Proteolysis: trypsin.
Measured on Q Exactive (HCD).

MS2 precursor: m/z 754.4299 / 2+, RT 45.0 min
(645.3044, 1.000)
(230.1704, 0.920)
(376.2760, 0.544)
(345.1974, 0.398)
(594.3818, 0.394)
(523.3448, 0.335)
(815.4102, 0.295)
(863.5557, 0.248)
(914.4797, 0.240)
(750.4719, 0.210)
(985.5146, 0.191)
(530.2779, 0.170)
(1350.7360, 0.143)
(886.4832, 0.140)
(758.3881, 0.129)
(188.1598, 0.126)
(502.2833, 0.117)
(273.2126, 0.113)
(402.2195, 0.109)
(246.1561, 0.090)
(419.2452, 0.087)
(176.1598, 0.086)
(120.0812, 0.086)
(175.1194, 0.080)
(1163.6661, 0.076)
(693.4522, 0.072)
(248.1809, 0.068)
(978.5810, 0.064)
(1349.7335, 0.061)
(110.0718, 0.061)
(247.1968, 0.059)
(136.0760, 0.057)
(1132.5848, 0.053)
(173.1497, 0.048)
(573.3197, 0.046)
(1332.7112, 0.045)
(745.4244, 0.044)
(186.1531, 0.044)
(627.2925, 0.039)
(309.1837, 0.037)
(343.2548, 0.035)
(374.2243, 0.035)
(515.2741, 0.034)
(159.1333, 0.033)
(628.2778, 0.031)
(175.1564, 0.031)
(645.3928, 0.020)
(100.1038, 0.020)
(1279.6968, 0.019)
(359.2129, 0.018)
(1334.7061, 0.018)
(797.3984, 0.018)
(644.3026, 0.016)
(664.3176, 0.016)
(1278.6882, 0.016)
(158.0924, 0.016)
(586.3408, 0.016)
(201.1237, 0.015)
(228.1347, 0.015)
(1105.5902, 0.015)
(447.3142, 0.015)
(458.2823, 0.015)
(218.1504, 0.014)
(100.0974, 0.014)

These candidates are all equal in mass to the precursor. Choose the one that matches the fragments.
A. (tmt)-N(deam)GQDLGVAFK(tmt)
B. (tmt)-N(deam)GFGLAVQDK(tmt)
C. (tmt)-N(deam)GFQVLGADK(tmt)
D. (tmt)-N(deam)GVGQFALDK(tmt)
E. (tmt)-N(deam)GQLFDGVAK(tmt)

A, that is, (tmt)-N(deam)GQDLGVAFK(tmt). Looking at matched b and y ions, we get 17 for A, 5 for B, 5 for C, 5 for D and 8 for E.

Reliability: very high
Matched peaks: 645.3044 is b4 | 230.1704 is tag ion | 376.2760 is y1 | 345.1974 is b1 | 594.3818 is y3 | 523.3448 is y2 | 815.4102 is b6 | 863.5557 is y6 | 914.4797 is b7 | 750.4719 is y5 | 985.5146 is b8 | 530.2779 is b3 | 886.4832 is a7 | 758.3881 is b5 | 502.2833 is a3 | 402.2195 is b2 | 120.0812 is immonium F | 1163.6661 is y9 | 693.4522 is y4 | 978.5810 is y7 | 1132.5848 is b9 | 745.4244 is prec-H2O²⁺ | 627.2925 is b4-H2O | 374.2243 is a2 | 628.2778 is b4-NH3 | 797.3984 is b6-H2O | 228.1347 is internal GVA